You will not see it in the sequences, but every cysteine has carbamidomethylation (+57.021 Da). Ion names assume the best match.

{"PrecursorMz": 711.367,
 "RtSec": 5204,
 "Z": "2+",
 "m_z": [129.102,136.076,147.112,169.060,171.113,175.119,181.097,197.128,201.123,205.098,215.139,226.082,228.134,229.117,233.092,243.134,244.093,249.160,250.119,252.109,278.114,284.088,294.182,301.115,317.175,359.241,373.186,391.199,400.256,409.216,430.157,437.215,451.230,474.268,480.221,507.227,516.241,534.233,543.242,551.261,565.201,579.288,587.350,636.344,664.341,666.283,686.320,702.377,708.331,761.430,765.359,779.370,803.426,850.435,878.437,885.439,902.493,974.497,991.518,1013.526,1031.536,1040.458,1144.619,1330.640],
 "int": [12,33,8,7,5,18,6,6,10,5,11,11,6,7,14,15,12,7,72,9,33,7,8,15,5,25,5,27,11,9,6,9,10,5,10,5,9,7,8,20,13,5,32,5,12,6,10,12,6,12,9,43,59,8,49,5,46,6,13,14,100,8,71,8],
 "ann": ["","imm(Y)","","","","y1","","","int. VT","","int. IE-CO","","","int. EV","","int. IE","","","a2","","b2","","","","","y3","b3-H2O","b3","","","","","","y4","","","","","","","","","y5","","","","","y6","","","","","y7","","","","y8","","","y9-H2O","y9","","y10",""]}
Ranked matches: {"NYIEVTDLDALR": "99%"}
Mods: none
Molecular formula: C62H100N16O22
Calculated mass: 1420.7198 Da
Bond coverage: 9 of 11
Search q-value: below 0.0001
Order not shown by the fragments: N1-Y2, A10-L11

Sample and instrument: Digestion was done with trypsin. What were the spectra measured on? Orbitrap Fusion Lumos.